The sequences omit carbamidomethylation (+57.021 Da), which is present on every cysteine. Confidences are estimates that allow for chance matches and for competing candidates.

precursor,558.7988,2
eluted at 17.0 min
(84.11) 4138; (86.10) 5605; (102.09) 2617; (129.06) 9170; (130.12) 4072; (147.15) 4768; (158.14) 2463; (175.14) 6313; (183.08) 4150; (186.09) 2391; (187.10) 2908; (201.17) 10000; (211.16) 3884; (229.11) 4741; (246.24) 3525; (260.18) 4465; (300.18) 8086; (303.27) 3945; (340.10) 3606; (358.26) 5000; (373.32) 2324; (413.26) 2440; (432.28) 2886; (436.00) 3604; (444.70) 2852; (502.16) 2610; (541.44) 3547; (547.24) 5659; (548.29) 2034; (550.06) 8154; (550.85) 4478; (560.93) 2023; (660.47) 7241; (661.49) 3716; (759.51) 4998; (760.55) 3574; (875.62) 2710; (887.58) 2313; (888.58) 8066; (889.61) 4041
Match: EVEVLDEKR
P(correct): 50%
Other contenders: EVEVIDEKR (prob. 50%)
The sequence fits with Ile and with Leu.
Observed mass: 1115.583 Da
Matched peaks, taking the likeliest candidate: 175.14 (y1); 303.27 (y2); 432.28 (y3); 547.24 (y4); 660.47 (y5); 759.51 (y6); 888.58 (y7); 444.70 (y7^2+); 229.11 (b2); 358.26 (b3); 158.14 (y1-NH3); 211.16 (b2-H2O); 102.09 (a1); 201.17 (a2); 550.06 (parent-H2O^2+); 86.10 (Imm-L/I); 548.29 (y4 iso1); 661.49 (y5 iso1); 889.61 (y7 iso1)

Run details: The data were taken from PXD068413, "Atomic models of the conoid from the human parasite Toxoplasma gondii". The origin of the sample is Toxoplasma gondii. enzyme=trypsin. Mass spectrometer used: Orbitrap Eclipse. MS2 resolution: low (0.5 m/z tolerance).